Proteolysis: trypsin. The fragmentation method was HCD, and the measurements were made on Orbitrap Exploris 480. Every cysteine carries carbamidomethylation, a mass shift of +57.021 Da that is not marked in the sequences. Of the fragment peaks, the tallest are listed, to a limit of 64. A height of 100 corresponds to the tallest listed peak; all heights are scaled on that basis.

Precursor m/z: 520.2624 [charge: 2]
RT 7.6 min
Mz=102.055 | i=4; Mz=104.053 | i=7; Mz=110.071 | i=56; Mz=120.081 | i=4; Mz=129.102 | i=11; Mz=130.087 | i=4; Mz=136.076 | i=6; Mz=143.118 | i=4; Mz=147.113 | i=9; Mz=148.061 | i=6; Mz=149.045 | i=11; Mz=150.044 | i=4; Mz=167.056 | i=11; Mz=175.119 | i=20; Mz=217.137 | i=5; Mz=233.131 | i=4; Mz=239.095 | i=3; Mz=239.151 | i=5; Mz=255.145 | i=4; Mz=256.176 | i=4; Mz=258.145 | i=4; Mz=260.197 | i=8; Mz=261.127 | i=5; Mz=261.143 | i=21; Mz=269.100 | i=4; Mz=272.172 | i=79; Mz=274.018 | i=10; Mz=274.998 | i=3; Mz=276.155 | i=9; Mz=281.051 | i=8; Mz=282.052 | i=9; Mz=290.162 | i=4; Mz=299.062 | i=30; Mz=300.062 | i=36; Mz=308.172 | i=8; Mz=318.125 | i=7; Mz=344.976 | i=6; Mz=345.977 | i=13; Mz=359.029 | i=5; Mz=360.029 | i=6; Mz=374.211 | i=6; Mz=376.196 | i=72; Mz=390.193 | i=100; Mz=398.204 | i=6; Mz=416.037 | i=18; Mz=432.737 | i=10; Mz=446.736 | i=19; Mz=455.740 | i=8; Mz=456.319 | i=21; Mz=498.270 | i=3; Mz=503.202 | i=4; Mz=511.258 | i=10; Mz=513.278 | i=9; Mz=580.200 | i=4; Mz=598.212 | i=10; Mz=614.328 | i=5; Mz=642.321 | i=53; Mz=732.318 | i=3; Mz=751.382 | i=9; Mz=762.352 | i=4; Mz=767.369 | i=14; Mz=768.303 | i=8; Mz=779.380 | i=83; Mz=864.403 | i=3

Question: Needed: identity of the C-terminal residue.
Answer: The residue is glutamate (E).

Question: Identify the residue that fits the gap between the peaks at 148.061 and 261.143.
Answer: The gap is 113.082, which matches leucine or isoleucine (L/I), residue mass 113.084.

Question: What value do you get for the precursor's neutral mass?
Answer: 1038.510 Da, obtained as 2 × (m/z − 1.00728).

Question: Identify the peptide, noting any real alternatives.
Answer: VRQEEHIE (0.95)

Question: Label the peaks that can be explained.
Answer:
- 102.06: Imm-E
- 110.07: Imm-H
- 148.06: y1
- 239.15: b2-NH3
- 256.18: b2
- 261.14: y2
- 390.19: b6 2+
- 398.20: y3
- 446.74: b7 2+
- 511.26: precursor-H2O 2+
- 513.28: b4
- 614.33: a5
- 642.32: b5
- 751.38: a6
- 762.35: b6-NH3
- 779.38: b6

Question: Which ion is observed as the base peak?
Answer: The ion b6 2+ gives the peak at m/z 390.193; it corresponds to the first 6 residues (VRQEEH), charge 2+.

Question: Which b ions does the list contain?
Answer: b2, b4, b5, b6 and b7.

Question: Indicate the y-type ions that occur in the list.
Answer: y1, y2 and y3.